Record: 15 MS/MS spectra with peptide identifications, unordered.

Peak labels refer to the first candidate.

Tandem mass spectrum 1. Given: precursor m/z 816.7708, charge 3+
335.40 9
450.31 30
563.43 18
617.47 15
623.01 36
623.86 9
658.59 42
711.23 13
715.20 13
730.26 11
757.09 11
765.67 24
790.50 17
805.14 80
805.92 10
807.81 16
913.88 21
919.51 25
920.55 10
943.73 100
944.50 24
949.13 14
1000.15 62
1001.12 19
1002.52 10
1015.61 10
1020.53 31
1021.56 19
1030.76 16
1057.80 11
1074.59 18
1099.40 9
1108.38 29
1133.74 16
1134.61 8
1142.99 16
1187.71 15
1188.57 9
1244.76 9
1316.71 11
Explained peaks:
- 335.40: y3+
- 450.31: y4+
- 563.43: y5+
- 623.01: b13++
- 658.59: b14++
- 715.20: b15++
- 765.67: b16++
- 790.50: y7+ or b8+
- 919.51: y8+
- 920.55: y8+ iso1
- 943.73: b19++
- 949.13: y19-H2O++
- 1000.15: b20++
- 1002.52: y9-H2O+
- 1020.53: y9+
- 1021.56: y9+ iso1
- 1030.76: y20-H2O++
- 1057.80: b21++
- 1074.59: b11+
- 1108.38: b22++
- 1133.74: y10+
- 1134.61: y10+ iso1
- 1187.71: b12+
- 1188.57: b12+ iso1
- 1244.76: b13+
Leading candidate: IGTVYAGQNGIIGALTENLIDTSK, probable

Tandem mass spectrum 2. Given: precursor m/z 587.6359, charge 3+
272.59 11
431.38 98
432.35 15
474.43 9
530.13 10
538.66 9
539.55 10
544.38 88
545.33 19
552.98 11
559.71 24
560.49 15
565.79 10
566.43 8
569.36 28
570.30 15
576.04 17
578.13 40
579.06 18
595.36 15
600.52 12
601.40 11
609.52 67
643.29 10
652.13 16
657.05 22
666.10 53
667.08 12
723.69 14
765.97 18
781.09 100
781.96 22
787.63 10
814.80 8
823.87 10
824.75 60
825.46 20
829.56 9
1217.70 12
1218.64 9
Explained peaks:
- 431.38: y4+
- 432.35: y4+ iso1
- 544.38: y5+
- 545.33: y5+ iso1
- 559.71: b10++
- 565.79: y10++
- 600.52: b11-H2O++
- 609.52: b11++
- 643.29: y6+
- 657.05: b12-H2O++
- 666.10: b12++
- 723.69: y13++
- 781.09: y14++
- 824.75: y15++
- 1217.70: b11+
- 1218.64: b11+ iso1
Leading candidate: ISDNSNPFKDVIGAQR, probable

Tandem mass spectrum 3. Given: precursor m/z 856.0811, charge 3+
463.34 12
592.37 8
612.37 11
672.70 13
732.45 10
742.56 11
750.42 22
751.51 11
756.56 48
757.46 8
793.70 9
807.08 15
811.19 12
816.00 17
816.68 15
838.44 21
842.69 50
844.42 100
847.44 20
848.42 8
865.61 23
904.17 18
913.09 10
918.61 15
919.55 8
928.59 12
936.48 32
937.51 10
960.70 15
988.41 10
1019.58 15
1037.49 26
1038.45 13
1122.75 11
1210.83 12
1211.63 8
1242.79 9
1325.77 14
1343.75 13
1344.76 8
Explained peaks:
- 463.34: y5+
- 592.37: y6+
- 612.37: b7-NH3+ or y12++
- 672.70: b14++
- 732.45: y8-H2O+
- 742.56: b8+
- 750.42: y8+
- 751.51: y8+ iso1
- 807.08: b16-H2O++
- 816.00: b16++
- 842.69: b17-H2O++
- 847.44: y9-H2O+
- 904.17: y18-H2O++
- 913.09: y18++
- 928.59: b10+
- 936.48: y10+
- 960.70: y19-H2O++
- 1037.49: y11+
- 1038.45: y11+ iso1
- 1122.75: b23-H2O++
- 1210.83: b25++
- 1242.79: b13+
- 1325.77: b14-H2O+
- 1343.75: b14+
- 1344.76: b14+ iso1
Leading candidate: LGSTGNVLSVQDATWTADGTESAGTK, probable

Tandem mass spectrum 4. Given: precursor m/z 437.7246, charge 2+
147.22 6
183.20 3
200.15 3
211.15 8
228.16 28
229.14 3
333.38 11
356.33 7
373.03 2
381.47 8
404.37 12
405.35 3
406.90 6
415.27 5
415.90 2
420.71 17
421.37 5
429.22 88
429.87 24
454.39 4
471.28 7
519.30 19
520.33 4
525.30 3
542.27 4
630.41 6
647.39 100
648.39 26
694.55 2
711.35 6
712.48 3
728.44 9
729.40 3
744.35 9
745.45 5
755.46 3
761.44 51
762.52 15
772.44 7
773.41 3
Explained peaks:
- 147.22: y1+
- 200.15: a2+
- 211.15: b2-NH3+
- 228.16: b2+
- 333.38: y2+
- 356.33: b3+
- 404.37: y3+
- 405.35: y3+ iso1
- 429.22: parent-H2O++
- 471.28: b4+
- 519.30: y4+
- 520.33: y4+ iso1
- 525.30: b5-NH3+
- 542.27: b5+
- 630.41: y5-NH3+
- 647.39: y5+
- 648.39: y5+ iso1
- 711.35: b6-NH3+
- 712.48: b6-NH3+ iso1
- 728.44: b6+
- 729.40: b6+ iso1
- 744.35: y6-NH3+
- 745.45: y6-NH3+ iso1
- 761.44: y6+
- 762.52: y6+ iso1
Leading candidate: INQDAWK, secure

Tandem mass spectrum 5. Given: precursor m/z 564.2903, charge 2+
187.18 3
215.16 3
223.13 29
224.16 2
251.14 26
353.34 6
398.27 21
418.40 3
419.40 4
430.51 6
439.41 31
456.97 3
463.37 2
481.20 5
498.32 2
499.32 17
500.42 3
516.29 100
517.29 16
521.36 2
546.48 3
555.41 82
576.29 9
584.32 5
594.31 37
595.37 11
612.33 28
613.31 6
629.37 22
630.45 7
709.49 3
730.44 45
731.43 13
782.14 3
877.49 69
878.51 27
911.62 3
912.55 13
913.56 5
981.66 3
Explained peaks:
- 223.13: a2+
- 251.14: b2+
- 398.27: b3+
- 419.40: y4+
- 439.41: y8++
- 481.20: b4-H2O+
- 498.32: y5-H2O+
- 499.32: b4+ or y5-NH3+
- 516.29: y5+
- 517.29: y5+ iso1
- 555.41: parent-H2O++
- 584.32: a5+
- 594.31: b5-H2O+
- 595.37: b5-H2O+ iso1
- 612.33: b5+
- 613.31: b5+ iso1
- 629.37: y6+
- 630.45: y6+ iso1
- 709.49: b6+
- 730.44: y7+
- 731.43: y7+ iso1
- 877.49: y8+
- 878.51: y8+ iso1
Leading candidate: SYFTLPSGQK, secure

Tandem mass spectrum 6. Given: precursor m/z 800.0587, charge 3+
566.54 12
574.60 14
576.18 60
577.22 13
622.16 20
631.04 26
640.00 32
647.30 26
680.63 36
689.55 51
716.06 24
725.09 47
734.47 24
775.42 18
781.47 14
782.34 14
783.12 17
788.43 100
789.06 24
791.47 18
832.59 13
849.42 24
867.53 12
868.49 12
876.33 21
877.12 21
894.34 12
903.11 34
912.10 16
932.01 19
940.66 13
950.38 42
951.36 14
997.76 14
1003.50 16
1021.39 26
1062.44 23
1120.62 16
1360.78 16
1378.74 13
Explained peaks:
- 576.18: y5+
- 577.22: y5+ iso1
- 631.04: b11-H2O++
- 640.00: b11++
- 647.30: y6+
- 689.55: b12++
- 725.09: b13++
- 734.47: y7+
- 775.42: b14++
- 849.42: y8+
- 867.53: b16-H2O++
- 876.33: b16++
- 903.11: b17-H2O++
- 912.10: b17++
- 940.66: b18++
- 950.38: y9+
- 951.36: y9+ iso1
- 997.76: b19++
- 1003.50: y10-H2O+
- 1021.39: y10+
- 1062.44: b20++
- 1120.62: y11+
Leading candidate: QTQIENHNVTIVATDSAGNETR, probable

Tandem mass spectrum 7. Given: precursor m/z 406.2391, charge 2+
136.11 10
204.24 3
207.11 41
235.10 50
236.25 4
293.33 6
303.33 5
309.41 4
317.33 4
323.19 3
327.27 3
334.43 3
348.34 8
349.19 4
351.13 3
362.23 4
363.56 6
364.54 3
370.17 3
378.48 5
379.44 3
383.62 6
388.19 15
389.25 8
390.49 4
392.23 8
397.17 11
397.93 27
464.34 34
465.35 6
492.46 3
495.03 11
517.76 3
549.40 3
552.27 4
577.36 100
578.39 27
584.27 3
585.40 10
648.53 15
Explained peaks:
- 204.24: y2+
- 207.11: a2+
- 235.10: b2+
- 317.33: y3+
- 348.34: b3+
- 397.17: parent-H2O++
- 464.34: y4+
- 465.35: y4+ iso1
- 577.36: y5+
- 578.39: y5+ iso1
- 648.53: y6+
Leading candidate: YAIFLGK, secure

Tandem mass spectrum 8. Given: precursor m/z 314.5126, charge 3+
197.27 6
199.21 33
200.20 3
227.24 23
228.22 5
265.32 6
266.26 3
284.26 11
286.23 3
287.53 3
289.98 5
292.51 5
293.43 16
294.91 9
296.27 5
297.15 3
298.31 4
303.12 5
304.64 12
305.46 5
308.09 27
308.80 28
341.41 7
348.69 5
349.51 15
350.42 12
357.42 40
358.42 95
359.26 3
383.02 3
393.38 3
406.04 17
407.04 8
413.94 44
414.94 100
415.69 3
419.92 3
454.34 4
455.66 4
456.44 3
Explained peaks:
- 199.21: a2+
- 227.24: b2+
- 284.26: y2+
- 308.80: parent-H2O+++
- 341.41: b3+
- 358.42: y6++
- 414.94: y7++
- 454.34: y4+
Leading candidate: LLNM[Oxidation]GLHK, secure

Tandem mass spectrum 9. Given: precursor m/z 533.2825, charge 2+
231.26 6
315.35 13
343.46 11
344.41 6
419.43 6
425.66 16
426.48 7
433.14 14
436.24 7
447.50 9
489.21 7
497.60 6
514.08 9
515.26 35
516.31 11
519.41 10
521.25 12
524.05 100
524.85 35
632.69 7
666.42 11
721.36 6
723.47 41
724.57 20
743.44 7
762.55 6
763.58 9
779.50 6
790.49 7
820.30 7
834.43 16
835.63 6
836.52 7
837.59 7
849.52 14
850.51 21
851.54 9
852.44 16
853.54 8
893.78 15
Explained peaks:
- 315.35: a4+
- 447.50: y9++
- 519.41: y5+
- 524.05: parent-H2O++
- 666.42: y6+
- 723.47: y7+
- 724.57: y7+ iso1
- 836.52: y8+
Leading candidate: ATGIGFSADVK, secure

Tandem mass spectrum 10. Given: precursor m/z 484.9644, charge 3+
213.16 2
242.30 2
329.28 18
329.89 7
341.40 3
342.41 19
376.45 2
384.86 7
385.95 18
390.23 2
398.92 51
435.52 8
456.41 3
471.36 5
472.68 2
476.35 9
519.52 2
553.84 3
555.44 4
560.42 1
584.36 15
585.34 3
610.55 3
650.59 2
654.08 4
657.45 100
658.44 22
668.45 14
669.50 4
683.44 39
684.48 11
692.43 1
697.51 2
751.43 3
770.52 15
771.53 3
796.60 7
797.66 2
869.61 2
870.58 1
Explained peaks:
- 329.28: y3-H2O+ or y6++
- 342.41: b7++
- 385.95: y7++
- 398.92: b8++
- 435.52: y8++
- 471.36: b5+
- 553.84: b11++
- 560.42: y5+
- 584.36: b6+
- 585.34: b6+ iso1
- 610.55: b12++
- 657.45: y6+
- 658.44: y6+ iso1
- 683.44: b7+
- 684.48: b7+ iso1
- 770.52: y7+
- 771.53: y7+ iso1
- 796.60: b8+
- 797.66: b8+ iso1
- 869.61: y8+
- 870.58: y8+ iso1
Leading candidate: KPSSAIVLPNVISK, secure

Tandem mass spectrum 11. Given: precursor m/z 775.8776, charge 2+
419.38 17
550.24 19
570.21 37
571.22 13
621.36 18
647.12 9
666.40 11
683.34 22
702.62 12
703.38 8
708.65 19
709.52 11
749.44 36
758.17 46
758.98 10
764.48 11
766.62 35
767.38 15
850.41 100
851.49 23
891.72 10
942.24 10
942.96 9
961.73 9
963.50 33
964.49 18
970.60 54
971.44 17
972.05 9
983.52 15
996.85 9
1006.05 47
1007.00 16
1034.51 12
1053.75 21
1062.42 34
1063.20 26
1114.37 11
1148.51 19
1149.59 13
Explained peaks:
- 419.38: y4+
- 550.24: y5+
- 570.21: b6-H2O+
- 621.36: y6+
- 683.34: b7-H2O+
- 749.44: y7+
- 766.62: parent-H2O++
- 850.41: y8+
- 851.49: y8+ iso1
- 963.50: y9+
- 964.49: y9+ iso1
- 983.52: b10-H2O+
- 1034.51: y10+
- 1148.51: y11+
- 1149.59: y11+ iso1
Leading candidate: ESSVNAITQAMGTNK, secure

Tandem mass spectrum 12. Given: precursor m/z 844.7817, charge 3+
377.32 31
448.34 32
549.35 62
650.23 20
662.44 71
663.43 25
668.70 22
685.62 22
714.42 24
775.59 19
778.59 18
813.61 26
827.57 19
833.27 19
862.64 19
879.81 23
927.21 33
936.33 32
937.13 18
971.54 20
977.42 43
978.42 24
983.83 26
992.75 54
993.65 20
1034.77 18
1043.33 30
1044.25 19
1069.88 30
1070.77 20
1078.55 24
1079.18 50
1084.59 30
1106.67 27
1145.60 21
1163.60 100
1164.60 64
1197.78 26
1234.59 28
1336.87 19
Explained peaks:
- 377.32: y3+
- 448.34: y4+
- 549.35: y5+
- 650.23: b12++
- 662.44: y6+
- 663.43: y6+ iso1
- 668.70: y13++
- 685.62: b13++
- 714.42: b6+
- 775.59: y7+
- 778.59: b15++
- 813.61: b7+
- 862.64: y8+
- 879.81: b17++
- 927.21: b18-H2O++
- 936.33: b18++
- 971.54: b9+
- 977.42: y9+
- 978.42: y9+ iso1
- 983.83: b19-H2O++
- 992.75: b19++
- 1043.33: b20++
- 1069.88: b21-H2O++
- 1078.55: b21++
- 1084.59: b10+
- 1106.67: y10+
- 1145.60: y11-H2O+
- 1163.60: y11+
- 1164.60: y11+ iso1
- 1197.78: b11+
- 1234.59: y12+
Leading candidate: LKDDEIVSAIITAGEDSILTATEK, secure

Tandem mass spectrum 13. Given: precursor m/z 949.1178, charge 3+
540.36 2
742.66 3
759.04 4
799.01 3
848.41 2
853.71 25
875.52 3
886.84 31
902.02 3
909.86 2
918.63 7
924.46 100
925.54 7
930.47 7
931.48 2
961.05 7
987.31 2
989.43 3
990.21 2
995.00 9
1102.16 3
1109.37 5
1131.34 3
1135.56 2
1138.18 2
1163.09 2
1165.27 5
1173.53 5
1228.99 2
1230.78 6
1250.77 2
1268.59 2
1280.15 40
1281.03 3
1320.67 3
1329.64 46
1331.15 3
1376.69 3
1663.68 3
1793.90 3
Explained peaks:
- 742.66: y15++
- 799.01: y16++
- 853.71: b24+++
- 961.05: b17++
- 987.31: b9+
- 989.43: b18++
- 1102.16: b20++
- 1376.69: b26-H2O++
- 1663.68: b15+
Leading candidate: SLDEGQEVEFDLEDGEKGPQAANVVLG, probable

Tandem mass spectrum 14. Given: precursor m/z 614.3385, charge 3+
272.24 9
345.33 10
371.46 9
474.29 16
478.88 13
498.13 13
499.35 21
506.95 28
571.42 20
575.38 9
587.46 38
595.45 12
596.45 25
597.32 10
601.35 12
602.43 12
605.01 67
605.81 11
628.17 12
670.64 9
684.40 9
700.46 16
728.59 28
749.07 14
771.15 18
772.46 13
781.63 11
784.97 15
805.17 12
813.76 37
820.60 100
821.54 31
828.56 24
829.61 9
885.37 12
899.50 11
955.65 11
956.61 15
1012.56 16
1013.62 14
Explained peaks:
- 272.24: b5++
- 345.33: y3+
- 474.29: y4+
- 478.88: y8++
- 571.42: b10++
- 587.46: y5+
- 628.17: b11++
- 684.40: b12++
- 700.46: y6+
- 749.07: b13++
- 772.46: b7+
- 813.76: y14++
- 828.56: y7+
- 829.61: y7+ iso1
- 956.61: y8+
Leading candidate: SKPTETQLQQLIEPTK, secure

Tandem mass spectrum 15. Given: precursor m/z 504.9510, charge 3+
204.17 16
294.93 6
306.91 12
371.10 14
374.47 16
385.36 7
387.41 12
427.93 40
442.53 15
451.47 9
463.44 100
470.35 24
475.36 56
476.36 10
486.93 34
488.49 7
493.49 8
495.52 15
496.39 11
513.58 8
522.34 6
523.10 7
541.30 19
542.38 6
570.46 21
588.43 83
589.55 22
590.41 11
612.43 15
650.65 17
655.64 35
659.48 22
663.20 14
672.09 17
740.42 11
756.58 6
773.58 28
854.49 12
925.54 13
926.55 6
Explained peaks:
- 204.17: y2+
- 294.93: y6++
- 306.91: b7++
- 371.10: b8++ or b4+
- 387.41: y8++
- 427.93: b9++
- 451.47: y9++
- 463.44: b10++
- 470.35: b5+
- 475.36: y5+
- 476.36: y5+ iso1
- 486.93: y10++
- 513.58: y11-H2O++
- 522.34: y11++
- 541.30: b6+
- 542.38: b6+ iso1
- 570.46: b12++ or y6-H2O+
- 588.43: y6+
- 589.55: y6+ iso1
- 612.43: b7+
- 655.64: b14++
- 659.48: y7+
- 672.09: y14++
- 740.42: b8+
- 756.58: y8-NH3+
- 773.58: y8+
- 854.49: b9+
- 925.54: b10+
- 926.55: b10+ iso1
Leading candidate: VAAEVAAQNAITGIGK, secure

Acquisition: The study's record names Bathymodiolus thermophilus and Bathymodiolus azoricus. Conditions of this sample: material: gill tissue. Proteolysis was carried out with trypsin. Fragment tolerance: 0.5 m/z.